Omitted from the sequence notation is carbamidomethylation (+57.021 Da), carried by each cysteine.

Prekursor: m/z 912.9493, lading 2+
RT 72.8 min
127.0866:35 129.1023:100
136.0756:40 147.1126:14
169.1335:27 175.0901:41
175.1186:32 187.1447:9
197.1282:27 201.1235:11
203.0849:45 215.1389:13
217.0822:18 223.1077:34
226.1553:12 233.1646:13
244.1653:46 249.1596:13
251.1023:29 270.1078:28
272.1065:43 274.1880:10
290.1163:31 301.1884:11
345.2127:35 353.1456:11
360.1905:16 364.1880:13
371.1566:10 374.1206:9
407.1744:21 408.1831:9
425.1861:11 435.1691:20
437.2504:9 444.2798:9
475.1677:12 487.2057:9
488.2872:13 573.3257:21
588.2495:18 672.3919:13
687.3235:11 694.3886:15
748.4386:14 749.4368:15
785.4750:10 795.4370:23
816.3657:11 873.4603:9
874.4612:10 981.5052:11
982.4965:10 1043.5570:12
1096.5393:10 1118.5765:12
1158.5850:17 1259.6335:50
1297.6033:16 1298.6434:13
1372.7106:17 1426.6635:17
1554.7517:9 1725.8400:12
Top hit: AMSYITDEELVEVTPK
Conf.: secure, 99%
Modifications: none | Theoretical neutral mass: 1823.8863 Da | Mass error: -1.2 ppm | Matched intensity: 49% | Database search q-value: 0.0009 | Observed mass: 1823.884 Da | Residues whose order the peaks leave open: A1-M2
Peaks accounted for: 129.1023 is y(1)-H2O | 136.0756 is imm Y | 147.1126 is y(1) | 175.0901 is a(2) | 203.0849 is b(2) | 226.1553 is y(2)-H2O | 244.1653 is y(2) | 272.1065 is b(3)-H2O | 290.1163 is b(3) | 345.2127 is y(3) | 364.1880 is internal SYI | 374.1206 is internal DEE | 435.1691 is b(4)-H2O | 444.2798 is y(4) | 475.1677 is internal TDEE | 487.2057 is internal DEEL | 573.3257 is y(5) | 672.3919 is y(6) | 785.4750 is y(7) | 1043.5570 is y(9) | 1158.5850 is y(10) | 1259.6335 is y(11) | 1372.7106 is y(12)

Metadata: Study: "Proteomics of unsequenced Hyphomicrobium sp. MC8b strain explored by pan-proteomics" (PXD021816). Sample source (organism): Hyphomicrobium sp. MC8b. Sample details: strain: MC8b; material: cells; medium: mineral minimal medium; time: exponential phase; genome: PRJEB40967. Protein digestion was performed with trypsin. Which instrument? Q Exactive HF.